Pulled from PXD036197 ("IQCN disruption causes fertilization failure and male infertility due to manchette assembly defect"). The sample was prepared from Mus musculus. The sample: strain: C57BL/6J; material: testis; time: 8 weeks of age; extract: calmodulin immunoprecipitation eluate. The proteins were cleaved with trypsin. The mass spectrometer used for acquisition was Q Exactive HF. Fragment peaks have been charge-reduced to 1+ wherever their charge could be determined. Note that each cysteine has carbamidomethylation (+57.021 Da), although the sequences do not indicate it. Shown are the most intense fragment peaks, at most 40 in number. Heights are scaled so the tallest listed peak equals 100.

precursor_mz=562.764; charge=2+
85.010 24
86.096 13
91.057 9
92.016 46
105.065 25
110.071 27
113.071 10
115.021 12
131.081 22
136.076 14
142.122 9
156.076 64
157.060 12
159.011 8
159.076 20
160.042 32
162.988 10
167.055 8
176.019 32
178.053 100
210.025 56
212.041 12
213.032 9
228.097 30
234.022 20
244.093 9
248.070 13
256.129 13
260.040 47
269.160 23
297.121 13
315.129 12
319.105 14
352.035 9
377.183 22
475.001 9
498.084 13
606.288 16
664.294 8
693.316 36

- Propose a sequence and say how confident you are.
  1. ASSSVSSSYLH, 0.99

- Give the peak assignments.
  y1+ (156.076); y2+ (269.160); y5+ (606.288); b2+ (159.076); b3-H2O+ (228.097); b4-H2O+ (315.129); a2+ (131.081); immonium L/I (86.096); immonium H (110.071); immonium Y (136.076)

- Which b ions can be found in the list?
  b2.